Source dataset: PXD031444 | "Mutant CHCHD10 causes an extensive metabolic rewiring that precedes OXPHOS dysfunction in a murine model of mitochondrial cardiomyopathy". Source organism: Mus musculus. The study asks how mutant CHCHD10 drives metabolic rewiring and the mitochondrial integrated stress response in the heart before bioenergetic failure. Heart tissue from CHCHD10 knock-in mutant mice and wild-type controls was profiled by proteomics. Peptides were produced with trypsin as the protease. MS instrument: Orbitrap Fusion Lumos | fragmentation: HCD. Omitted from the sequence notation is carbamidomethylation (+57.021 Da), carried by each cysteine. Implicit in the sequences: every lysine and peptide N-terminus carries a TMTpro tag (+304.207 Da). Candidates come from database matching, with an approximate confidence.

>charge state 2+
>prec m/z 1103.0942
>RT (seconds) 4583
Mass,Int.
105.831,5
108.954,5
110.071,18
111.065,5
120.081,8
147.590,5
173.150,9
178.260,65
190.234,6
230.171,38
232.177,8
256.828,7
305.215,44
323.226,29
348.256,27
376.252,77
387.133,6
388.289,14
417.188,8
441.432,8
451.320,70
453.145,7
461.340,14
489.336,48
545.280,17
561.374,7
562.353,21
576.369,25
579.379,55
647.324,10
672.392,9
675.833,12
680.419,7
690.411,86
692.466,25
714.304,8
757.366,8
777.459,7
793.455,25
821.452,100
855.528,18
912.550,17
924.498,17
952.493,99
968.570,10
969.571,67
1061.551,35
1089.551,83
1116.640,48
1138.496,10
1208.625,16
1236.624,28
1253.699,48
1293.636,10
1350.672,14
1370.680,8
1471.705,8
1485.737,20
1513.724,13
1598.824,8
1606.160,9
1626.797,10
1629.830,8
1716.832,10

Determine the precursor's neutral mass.
2204.174 Da; that is (m/z − 1.00728) times 2.

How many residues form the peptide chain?
14 residues in total.

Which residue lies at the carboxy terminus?
K (lysine).

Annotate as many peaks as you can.
451.32 -> y1 +K | 579.38 -> y2 +Q | 692.47 -> y3 +I | 855.53 -> y4 +Y | 912.55 -> y5 +G | 969.57 -> y6 +G | 1116.64 -> y7 +F | 1253.70 -> y8 +H | 1629.83 -> y11 +NMM | 376.25 -> b1 +A | 489.34 -> b2 +L | 576.37 -> b3 +S | 690.41 -> b4 +N | 821.45 -> b5 +M | 952.49 -> b6 +M | 1089.55 -> b7 +H | 545.28 -> b7^2+ | 1236.62 -> b8 +F | 1293.64 -> b9 +G | 647.32 -> b9^2+ | 1350.67 -> b10 +G | 675.83 -> b10^2+ | 1513.72 -> b11 +Y | 757.37 -> b11^2+ | 562.35 -> y2-NH3 | 348.26 -> a1 | 461.34 -> a2 | 793.46 -> a5 | 924.50 -> a6 | 1061.55 -> a7 | 1208.63 -> a8 | 1485.74 -> a11 | 110.07 -> Imm-H | 120.08 -> Imm-F | 305.22 -> intact tag

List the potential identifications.
ALSNMMHFGGYIQK (firm)